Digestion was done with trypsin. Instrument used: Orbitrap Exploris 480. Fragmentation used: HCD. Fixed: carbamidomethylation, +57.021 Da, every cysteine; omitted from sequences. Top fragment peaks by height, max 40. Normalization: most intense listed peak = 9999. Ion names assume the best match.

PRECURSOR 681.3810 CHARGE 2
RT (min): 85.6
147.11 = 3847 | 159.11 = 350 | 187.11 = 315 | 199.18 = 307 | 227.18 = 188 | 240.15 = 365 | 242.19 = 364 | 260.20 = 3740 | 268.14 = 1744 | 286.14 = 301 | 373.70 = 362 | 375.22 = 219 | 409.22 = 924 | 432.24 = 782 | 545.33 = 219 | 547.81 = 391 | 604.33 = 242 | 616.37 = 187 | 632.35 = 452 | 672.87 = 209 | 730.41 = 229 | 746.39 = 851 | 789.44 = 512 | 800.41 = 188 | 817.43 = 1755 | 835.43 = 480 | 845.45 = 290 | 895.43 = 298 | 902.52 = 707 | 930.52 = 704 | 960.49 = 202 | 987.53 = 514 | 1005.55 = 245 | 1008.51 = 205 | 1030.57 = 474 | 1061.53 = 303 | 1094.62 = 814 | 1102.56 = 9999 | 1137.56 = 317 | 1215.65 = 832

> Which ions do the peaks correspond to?
| m/z | ion |
|---|---|
| 147.11 | y1 |
| 260.20 | y2 |
| 375.22 | y3 |
| 432.24 | y4 |
| 545.33 | y5 |
| 616.37 | y6 |
| 730.41 | y7 |
| 1094.62 | y11 |
| 547.81 | y11^2+ |
| 268.14 | b2 |
| 632.35 | b6 |
| 746.39 | b7 |
| 373.70 | b7^2+ |
| 817.43 | b8 |
| 409.22 | b8^2+ |
| 930.52 | b9 |
| 987.53 | b10 |
| 1102.56 | b11 |
| 1215.65 | b12 |
| 242.19 | y2-H2O |
| 800.41 | b8-NH3 |
| 240.15 | a2 |
| 789.44 | a8 |
| 902.52 | a9 |
| 672.87 | parent-NH3^2+ |
| 286.14 | int LGD |

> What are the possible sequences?
- [-17.0265]-QRPGPLNALGDIK - 0.99

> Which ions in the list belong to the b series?
b2, b6, b7, b8, b9, b10, b11 and b12.